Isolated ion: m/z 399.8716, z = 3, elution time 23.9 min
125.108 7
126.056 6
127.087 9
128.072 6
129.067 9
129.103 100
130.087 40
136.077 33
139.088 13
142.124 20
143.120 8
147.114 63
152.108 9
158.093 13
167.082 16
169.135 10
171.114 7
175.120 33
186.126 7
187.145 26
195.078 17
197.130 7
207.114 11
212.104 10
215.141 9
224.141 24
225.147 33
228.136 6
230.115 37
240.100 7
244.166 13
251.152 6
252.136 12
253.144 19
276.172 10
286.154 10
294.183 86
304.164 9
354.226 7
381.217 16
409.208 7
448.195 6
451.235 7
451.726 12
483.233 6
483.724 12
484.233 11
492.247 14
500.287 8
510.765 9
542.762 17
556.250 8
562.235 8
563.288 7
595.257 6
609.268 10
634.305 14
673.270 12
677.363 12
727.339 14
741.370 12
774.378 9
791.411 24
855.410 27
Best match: LTQNGKM(+15.99)DFK
Match probability: 99%
Runners-up: none
Chemical formula: C51H84N14O17S
Theoretical neutral mass: 1196.5860 Da
Matched intensity: 46%
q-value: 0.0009
Order not fixed by the main ion series: G5-K6
Assignments:
125.108 7 none
126.056 6 none
127.087 9 none
128.072 6 none
129.067 9 none
129.103 100 y_1-H2O
130.087 40 y_1-NH3
136.077 33 none
139.088 13 none
142.124 20 none
143.120 8 none
147.114 63 y_1
152.108 9 none
158.093 13 none
167.082 16 none
169.135 10 none
171.114 7 none
175.120 33 none
186.126 7 none
187.145 26 a_2
195.078 17 none
197.130 7 b_2-H2O
207.114 11 none
212.104 10 none
215.141 9 b_2
224.141 24 none
225.147 33 none
228.136 6 none
230.115 37 none
240.100 7 none
244.166 13 none
251.152 6 none
252.136 12 none
253.144 19 none
276.172 10 y_2-H2O
286.154 10 none
294.183 86 y_2
304.164 9 none
354.226 7 none
381.217 16 none
409.208 7 y_3
448.195 6 none
451.235 7 none
451.726 12 none
483.233 6 y_8-H2O++
483.724 12 y_8-NH3++
484.233 11 none
492.247 14 y_4-CH4SO
500.287 8 none
510.765 9 y_9-CH4SO++
542.762 17 y_9++
556.250 8 y_4
562.235 8 none
563.288 7 none
595.257 6 none
609.268 10 none
634.305 14 none
673.270 12 none
677.363 12 y_6-CH4SO
727.339 14 none
741.370 12 y_6
774.378 9 none
791.411 24 y_7-CH4SO
855.410 27 y_7

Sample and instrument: This one is from Bombyx mori. The sample: material: whole animal; time: egg, freshly laid (white); stage: egg. The protein sample was treated with trypsin for digestion. How were the spectra acquired? On Orbitrap Exploris 480, using HCD.